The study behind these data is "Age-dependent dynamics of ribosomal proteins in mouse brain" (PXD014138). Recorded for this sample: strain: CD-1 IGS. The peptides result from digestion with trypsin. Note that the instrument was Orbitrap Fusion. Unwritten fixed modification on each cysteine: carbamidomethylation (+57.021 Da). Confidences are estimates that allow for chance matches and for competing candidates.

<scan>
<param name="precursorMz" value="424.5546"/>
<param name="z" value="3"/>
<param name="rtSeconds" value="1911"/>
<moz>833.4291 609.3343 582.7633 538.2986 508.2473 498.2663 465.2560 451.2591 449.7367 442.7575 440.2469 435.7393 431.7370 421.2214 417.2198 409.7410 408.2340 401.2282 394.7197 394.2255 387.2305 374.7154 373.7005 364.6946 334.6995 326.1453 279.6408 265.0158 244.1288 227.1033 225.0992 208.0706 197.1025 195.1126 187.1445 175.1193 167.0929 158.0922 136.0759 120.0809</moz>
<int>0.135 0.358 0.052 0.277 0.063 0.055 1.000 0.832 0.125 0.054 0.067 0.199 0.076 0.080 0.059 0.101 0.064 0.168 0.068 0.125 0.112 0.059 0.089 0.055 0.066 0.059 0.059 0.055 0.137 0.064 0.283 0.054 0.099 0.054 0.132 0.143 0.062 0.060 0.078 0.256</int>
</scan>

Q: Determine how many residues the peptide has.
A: 11 amino acid residues.

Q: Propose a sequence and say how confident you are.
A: SHTLSHASYLR (0.99)

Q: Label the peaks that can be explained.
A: y1 = 175.12; y3 = 451.26; y4 = 538.30; y5 = 609.33; y6²⁺ = 373.70; y7 = 833.43; y7²⁺ = 417.22; b2 = 225.10; b3 = 326.15; y1-NH3 = 158.09; y6-H2O²⁺ = 364.69; b4-H2O = 421.22; b5-H2O = 508.25; a2 = 197.10; Y immonium = 136.08